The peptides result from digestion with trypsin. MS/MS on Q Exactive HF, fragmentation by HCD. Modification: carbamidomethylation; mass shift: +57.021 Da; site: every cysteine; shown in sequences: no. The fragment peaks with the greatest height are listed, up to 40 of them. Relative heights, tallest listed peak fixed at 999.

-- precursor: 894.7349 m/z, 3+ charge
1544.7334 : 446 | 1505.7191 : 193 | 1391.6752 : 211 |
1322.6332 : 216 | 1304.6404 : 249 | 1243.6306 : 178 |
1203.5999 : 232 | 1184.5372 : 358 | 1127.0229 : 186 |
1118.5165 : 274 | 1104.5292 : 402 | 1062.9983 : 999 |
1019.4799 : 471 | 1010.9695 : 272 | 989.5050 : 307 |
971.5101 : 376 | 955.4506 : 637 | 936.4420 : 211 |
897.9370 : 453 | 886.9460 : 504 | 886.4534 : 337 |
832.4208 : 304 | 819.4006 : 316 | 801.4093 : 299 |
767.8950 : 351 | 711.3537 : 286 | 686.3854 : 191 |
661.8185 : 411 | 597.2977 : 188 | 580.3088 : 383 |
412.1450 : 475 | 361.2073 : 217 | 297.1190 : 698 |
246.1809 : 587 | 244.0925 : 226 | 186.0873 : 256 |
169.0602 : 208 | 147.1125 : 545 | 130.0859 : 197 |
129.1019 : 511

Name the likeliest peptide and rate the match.
EGQDQSQDMELVETRPSGDGTFQK (almost certain)

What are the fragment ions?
[(129.1019, "y1-H2O"), (130.0859, "y1-NH3"), (147.1125, "y1"), (169.0602, "b2-H2O"), (186.0873, "int(GQ)"), (244.0925, "int(QD)"), (297.1190, "b3-H2O"), (412.1450, "b4-H2O"), (580.3088, "y5"), (597.2977, "y11++"), (661.8185, "y12++"), (711.3537, "y13++"), (767.8950, "y14++"), (832.4208, "y15++"), (897.9370, "y16++"), (936.4420, "y9"), (955.4506, "y17++"), (1010.9695, "y18-NH3++"), (1019.4799, "y18++"), (1062.9983, "y19++"), (1118.5165, "y20-NH3++"), (1127.0229, "y20++"), (1184.5372, "y21++"), (1322.6332, "y12")]

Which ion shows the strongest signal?
At m/z 1062.9983: y19++, corresponding to the last 19 residues (SQDMELVETRPSGDGTFQK), charge 2+.

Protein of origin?
MHC class I antigen (SLA-2, A0A7R8RIF5), residues 248 to 271.